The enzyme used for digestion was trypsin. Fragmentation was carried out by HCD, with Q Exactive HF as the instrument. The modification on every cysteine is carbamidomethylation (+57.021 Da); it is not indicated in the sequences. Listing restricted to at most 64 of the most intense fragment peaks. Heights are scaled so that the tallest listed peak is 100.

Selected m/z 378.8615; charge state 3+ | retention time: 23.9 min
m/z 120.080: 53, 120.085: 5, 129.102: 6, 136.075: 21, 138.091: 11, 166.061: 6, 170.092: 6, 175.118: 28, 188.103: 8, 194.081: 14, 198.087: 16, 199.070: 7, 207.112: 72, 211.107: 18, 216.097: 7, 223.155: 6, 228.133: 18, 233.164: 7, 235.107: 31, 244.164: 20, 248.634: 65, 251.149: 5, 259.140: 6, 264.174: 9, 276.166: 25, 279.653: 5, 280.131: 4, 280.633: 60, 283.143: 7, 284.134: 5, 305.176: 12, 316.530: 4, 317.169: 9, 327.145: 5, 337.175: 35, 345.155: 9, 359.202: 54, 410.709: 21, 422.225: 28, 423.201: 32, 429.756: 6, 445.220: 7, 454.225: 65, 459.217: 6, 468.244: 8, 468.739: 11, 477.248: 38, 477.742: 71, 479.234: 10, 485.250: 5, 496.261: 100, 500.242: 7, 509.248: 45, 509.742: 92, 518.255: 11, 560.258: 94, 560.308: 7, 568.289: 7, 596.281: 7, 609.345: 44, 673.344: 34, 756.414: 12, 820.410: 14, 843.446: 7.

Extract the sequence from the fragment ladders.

The precursor appears at m/z 378.8615 with charge 3+; its neutral mass is 1133.563 Da.

Series: y; read from: C-terminus; start: water plus a proton (19.018):
y1 175.118: +156.100 = R
y2 276.166: +101.048 = T
y3 423.201: +147.035 = M(+15.99)
y4 560.258: +137.057 = H
y5 673.344: +113.086 = L/I
y6 820.410: +147.066 = F
Delta mass, final y ion to intact peptide (MH+): 314.16 = a gap (could be K + W, in either order)

Reading, N- to C-terminus: <314.16>FLHM[Oxidation]TR (unresolved stretches are given as masses). L is written for L/I.

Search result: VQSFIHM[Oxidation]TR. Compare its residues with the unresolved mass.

314.16: VQS, 314.159 by calculation
The whole peptide comes to 1133.565 Da, against 1133.563 measured.

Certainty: firm, 99%
Ion assignments: 496.261 [y4-CH4SO]; 560.258 [y4]; 509.742 [y8-NH3++]; 207.112 [internal SF-CO]; 454.225 [y7++]; 248.634 [y4-CH4SO++]; 280.633 [y4++]; 359.202 [y3-CH4SO]; 120.080 [immonium F]; 509.248 [y8-H2O++]; 609.345 [y5-CH4SO]; 337.175 [y5++]; 673.344 [y5]; 423.201 [y3]; 235.107 [internal SF]; 175.118 [y1]; 422.225 [y7-CH4SO++]; 276.166 [y2]; 410.709 [y6++]; 228.133 [b2]; 211.107 [b2-NH3]; 198.087 [internal QS-H2O]; 820.410 [y6]; 756.414 [y6-CH4SO]; 305.176 [y5-CH4SO++]; 518.255 [y8++]; 188.103 [internal QS-CO]; 843.446 [y7-CH4SO]; 216.097 [internal QS]; 445.220 [y7-H2O++]; 223.155 [internal IH-CO]; 259.140 [y2-NH3]; 251.149 [internal IH]; 485.250 [internal SFIH]